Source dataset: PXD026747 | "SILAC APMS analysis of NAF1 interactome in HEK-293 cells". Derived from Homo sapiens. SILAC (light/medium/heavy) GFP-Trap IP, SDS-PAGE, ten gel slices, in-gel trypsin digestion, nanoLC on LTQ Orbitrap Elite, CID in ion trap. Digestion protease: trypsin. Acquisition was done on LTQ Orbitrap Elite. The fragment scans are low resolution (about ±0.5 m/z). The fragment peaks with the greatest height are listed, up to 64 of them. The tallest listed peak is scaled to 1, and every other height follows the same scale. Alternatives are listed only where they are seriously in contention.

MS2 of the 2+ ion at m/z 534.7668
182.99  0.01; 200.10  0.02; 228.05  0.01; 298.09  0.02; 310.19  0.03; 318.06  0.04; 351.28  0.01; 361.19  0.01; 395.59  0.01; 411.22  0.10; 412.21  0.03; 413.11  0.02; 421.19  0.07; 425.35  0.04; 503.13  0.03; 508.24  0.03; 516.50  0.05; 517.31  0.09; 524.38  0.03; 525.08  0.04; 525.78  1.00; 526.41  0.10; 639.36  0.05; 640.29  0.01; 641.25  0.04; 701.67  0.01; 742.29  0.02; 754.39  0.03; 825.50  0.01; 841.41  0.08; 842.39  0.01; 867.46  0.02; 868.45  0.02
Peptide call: QVSDDLTER(+6.02)
Posterior probability: 0.99
Alternative assignments: nothing close
Mods: a heavy SILAC label on R9; Formula: C36[13C]6H71N13O19; Monoisotopic mass: 1067.5190 Da; Bond coverage: 6 of 8; Source protein: Prohibitin 1 (PHB1, P35232); Protein positions: 149-157; Organism: Homo sapiens; Measured neutral mass: 1067.519 Da
Ions assigned: a2 = 200.10, y2 = 310.19, y3 = 411.22, y7²⁺ = 421.19, a5 = 517.31, y4 = 524.38, parent-H2O²⁺ = 525.78, y5 = 639.36, b6-NH3 = 641.25, b7-NH3 = 742.29, y6 = 754.39, y7 = 841.41, y7+i = 842.39